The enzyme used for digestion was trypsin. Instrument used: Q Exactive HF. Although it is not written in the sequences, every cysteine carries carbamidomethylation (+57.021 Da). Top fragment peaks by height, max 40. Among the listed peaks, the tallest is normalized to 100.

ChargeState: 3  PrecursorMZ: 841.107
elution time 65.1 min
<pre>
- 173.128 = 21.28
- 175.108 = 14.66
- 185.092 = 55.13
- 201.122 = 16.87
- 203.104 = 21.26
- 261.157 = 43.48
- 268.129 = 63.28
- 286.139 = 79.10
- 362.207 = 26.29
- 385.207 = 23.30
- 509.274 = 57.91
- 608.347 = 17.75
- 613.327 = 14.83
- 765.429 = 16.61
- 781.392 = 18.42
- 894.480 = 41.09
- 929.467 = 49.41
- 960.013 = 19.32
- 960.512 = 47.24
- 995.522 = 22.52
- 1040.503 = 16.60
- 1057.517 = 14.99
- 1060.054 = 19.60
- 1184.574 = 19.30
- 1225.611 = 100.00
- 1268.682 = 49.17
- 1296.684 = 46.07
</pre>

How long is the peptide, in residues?
The peptide has 23 residues.

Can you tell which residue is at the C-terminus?
Residue: lysine (K).

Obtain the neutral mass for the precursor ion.
2520.299 Da, where the mass equals 3 times (m/z − 1.00728).

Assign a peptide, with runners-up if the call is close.
TTTVEAPNRVNLPAQGTYVFTNK
How sure: 0.99

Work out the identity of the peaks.
173.128,internal TV-CO
175.108,a2
185.092,b2-H2O
201.122,internal TV
203.104,b2
261.157,y2
286.139,b3-H2O
362.207,y3
385.207,b4-H2O
509.274,y4
608.347,y5
929.467,y8
960.013,y17++
995.522,y18++
1040.503,y9-NH3
1057.517,y9
1060.054,y19++
1225.611,y11
1296.684,b12